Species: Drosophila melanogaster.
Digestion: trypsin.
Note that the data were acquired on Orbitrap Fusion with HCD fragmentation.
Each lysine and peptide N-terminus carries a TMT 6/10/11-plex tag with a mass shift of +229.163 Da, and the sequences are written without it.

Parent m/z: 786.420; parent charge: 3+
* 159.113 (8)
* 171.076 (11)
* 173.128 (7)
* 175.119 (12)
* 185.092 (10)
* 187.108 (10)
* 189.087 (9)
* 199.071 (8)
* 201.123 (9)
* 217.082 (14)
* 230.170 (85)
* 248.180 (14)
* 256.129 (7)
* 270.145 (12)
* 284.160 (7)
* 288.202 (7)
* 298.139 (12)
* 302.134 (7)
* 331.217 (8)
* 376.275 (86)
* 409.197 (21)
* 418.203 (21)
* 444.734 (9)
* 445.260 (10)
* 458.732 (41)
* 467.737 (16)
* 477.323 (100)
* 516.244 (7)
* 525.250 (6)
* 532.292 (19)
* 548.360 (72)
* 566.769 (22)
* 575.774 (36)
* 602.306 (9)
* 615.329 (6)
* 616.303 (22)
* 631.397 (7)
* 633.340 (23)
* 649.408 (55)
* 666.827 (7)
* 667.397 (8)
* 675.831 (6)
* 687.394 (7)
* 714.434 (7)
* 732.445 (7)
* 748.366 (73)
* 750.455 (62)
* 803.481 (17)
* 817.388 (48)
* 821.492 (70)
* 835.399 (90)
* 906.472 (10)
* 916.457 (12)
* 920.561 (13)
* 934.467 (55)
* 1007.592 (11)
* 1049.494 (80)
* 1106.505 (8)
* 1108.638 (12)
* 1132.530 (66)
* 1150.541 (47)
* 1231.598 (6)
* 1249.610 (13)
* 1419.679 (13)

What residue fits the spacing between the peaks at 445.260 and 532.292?
They sit 87.032 apart, and that matches serine (S) (residue mass 87.032).

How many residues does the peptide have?
Number of residues: 19.

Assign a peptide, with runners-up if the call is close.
{"TNSTDSVDTVTSVATTATK": 0.99}

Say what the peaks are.
159.11 is internal SV-CO; 171.08 is internal ST-H2O; 173.13 is internal TV-CO; 187.11 is internal SV; 189.09 is internal ST; 199.07 is internal TD-H2O; 201.12 is internal TV; 217.08 is internal TD; 230.17 is intact tag; 302.13 is internal DSV; 331.22 is b1; 376.28 is y1; 445.26 is b2; 477.32 is y2; 532.29 is b3; 548.36 is y3; 615.33 is b4-H2O; 631.40 is y4-H2O; 633.34 is b4; 649.41 is y4; 732.45 is y5-H2O; 748.37 is b5; 750.46 is y5; 803.48 is y6-H2O; 817.39 is b6-H2O; 821.49 is y6; 835.40 is b6; 906.47 is a7; 916.46 is b7-H2O; 920.56 is y7; 934.47 is b7; 1007.59 is y8; 1049.49 is b8; 1108.64 is y9; 1132.53 is b9-H2O; 1150.54 is b9; 1231.60 is b10-H2O; 1249.61 is b10; 1419.68 is b12-H2O

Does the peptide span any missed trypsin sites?
Missed sites: 0.

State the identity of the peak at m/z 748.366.
m/z 748.366 = b5; the first 5 residues (TNSTD), charge 1+.

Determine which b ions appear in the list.
b1, b2, b3, b4, b5, b6, b7, b8, b9 and b10.